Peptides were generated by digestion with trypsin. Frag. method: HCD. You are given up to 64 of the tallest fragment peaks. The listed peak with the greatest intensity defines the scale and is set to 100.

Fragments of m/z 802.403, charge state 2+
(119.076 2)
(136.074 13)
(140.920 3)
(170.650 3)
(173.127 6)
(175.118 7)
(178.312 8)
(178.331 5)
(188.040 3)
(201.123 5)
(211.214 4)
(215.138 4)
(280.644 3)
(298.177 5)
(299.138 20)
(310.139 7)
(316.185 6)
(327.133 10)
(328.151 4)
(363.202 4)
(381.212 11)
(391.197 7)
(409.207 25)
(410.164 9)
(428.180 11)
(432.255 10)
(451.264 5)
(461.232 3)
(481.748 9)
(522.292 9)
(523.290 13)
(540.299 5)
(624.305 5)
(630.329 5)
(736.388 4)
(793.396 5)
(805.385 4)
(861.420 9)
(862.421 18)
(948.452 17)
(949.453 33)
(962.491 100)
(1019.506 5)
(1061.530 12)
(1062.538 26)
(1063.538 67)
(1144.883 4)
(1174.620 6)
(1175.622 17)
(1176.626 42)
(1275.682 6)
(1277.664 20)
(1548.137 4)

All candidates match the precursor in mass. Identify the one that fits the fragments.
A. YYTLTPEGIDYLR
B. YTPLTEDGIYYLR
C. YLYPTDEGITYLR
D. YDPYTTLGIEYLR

Answer A: YYTLTPEGIDYLR. b and y ions that find a matching peak: 9 for A, 2 for B, 2 for C and 3 for D.

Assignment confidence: secure, 99%
Labelled peaks: 136.074 (immonium Y), 175.118 (y1), 215.138 (internal TL), 298.177 (internal TLT-H2O), 299.138 (a2), 310.139 (internal TPE-H2O), 316.185 (internal TLT), 327.133 (b2), 328.151 (internal TPE), 410.164 (b3-H2O), 428.180 (b3), 451.264 (y3), 481.748 (y8++), 624.305 (b5-H2O), 630.329 (y11-H2O++), 793.396 (prec-H2O++), 962.491 (y8), 1063.538 (y9), 1176.626 (y10), 1277.664 (y11)